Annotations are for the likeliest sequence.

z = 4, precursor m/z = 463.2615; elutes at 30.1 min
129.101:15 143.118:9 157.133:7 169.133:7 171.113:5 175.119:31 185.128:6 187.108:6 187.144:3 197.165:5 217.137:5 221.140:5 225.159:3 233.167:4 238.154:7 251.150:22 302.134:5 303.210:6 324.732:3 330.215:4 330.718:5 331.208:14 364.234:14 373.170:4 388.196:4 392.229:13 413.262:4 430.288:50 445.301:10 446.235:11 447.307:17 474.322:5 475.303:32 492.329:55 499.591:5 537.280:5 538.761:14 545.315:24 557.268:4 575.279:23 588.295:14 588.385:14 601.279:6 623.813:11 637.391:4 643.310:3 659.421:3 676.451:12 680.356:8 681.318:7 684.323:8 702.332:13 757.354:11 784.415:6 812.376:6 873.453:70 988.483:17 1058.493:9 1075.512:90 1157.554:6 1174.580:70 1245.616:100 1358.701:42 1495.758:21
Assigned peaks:
y1 +R 175.119
y3 +VR 430.288
y4 +D 545.315
y7 +VND 873.453
y8 +D 988.483
y9 +S 1075.512
y10 +V 1174.580
y11 +A 1245.616
y12 +L 1358.701
y13 +H 1495.758
b4 492.329
b5²⁺ +L 303.210
b6 +A 676.451
y3-NH3 413.262
y5-NH3 643.310
y6-NH3 757.354
y9-NH3 1058.493
y10-NH3 1157.554
b2-NH3 225.159
b3-H2O²⁺ 169.133
b4-H2O 474.322
b4-NH3 475.303
b4-NH3²⁺ 238.154
b5-NH3 588.385
b6-NH3 659.421
b6-NH3²⁺ 330.215
int. AV-CO 143.118
int. LA-CO 157.133
int. AV 171.113
int. LA 185.128
int. VS 187.108
int. LH 251.150
int. VSD 302.134
int. LLH 364.234
Putative peptide: KLLHLAVSDVNDDVRR
Match confidence: confident
Molecular formula: C79H136N26O25 | Calculated monoisotopic mass: 1849.0170 Da | Precursor error: -0.1 ppm | Matched intensity: 75% | Backbone bonds with an ion: 10 of 15 | From protein: 26S proteasome regulatory subunit RPN2 (SMACR_08623, A0A8S8ZDR2) | Residues: 679-694 | Observed mass: 1849.017 Da | Order not shown by the fragments: K1-L3, V10-D12, V14-R15
Another precursor seems to contribute: KEDLDTLEDGVR [z=3] - y3 331.208, b3 373.170, y4 446.235, y5 575.279, b5 601.279, b6 702.332

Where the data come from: Taxon: Sordaria macrospora. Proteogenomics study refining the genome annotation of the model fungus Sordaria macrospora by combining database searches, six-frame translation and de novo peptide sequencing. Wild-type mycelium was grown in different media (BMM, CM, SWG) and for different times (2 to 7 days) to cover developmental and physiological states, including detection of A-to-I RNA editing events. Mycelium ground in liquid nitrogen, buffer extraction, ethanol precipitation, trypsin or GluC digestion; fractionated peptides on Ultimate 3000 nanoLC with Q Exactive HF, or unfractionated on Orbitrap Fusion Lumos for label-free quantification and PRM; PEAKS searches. The proteins underwent trypsin digestion.